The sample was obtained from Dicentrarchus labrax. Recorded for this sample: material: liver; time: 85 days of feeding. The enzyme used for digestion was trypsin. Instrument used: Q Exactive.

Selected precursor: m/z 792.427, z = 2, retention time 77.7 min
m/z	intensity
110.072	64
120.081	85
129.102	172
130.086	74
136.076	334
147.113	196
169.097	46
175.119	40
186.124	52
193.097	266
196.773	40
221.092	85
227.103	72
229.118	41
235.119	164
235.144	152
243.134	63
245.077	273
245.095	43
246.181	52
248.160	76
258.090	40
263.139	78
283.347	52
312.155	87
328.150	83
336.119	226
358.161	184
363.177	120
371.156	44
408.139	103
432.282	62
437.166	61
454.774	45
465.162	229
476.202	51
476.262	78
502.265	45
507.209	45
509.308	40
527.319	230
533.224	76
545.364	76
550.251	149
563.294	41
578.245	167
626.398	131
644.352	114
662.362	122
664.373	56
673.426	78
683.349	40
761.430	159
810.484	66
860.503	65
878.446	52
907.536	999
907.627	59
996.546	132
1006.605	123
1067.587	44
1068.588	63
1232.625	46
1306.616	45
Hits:
* GYDELVPHQISVVK (confidence 99%)
Matched intensity: 64%
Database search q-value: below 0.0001
Source protein: Glycogen debranching enzyme (agla, A0A8C4DB78)
Observed mass: 1582.839 Da
Residues the ladder does not order: G1-Y2, S11-V12
What each peak is:
110.072	64	H immonium
120.081	85	unknown
129.102	172	y1-H2O
130.086	74	y1-NH3
136.076	334	Y immonium
147.113	196	y1
169.097	46	unknown
175.119	40	unknown
186.124	52	unknown
193.097	266	a2
196.773	40	unknown
221.092	85	b2
227.103	72	unknown
229.118	41	unknown
235.119	164	int PH
235.144	152	unknown
243.134	63	int EL
245.077	273	int DE
245.095	43	unknown
246.181	52	y2
248.160	76	unknown
258.090	40	unknown
263.139	78	unknown
283.347	52	unknown
312.155	87	unknown
328.150	83	unknown
336.119	226	b3
358.161	184	int DEL
363.177	120	int PHQ
371.156	44	unknown
408.139	103	int YDE
432.282	62	y4
437.166	61	a4
454.774	45	unknown
465.162	229	b4
476.202	51	unknown
476.262	78	int PHQI
502.265	45	unknown
507.209	45	unknown
509.308	40	unknown
527.319	230	unknown
533.224	76	unknown
545.364	76	y5
550.251	149	a5
563.294	41	int PHQIS
578.245	167	b5
626.398	131	unknown
644.352	114	unknown
662.362	122	int PHQISV
664.373	56	unknown
673.426	78	y6
683.349	40	unknown
761.430	159	unknown
810.484	66	y7
860.503	65	unknown
878.446	52	unknown
907.536	999	y8
907.627	59	unknown
996.546	132	unknown
1006.605	123	y9
1067.587	44	unknown
1068.588	63	unknown
1232.625	46	unknown
1306.616	45	unknown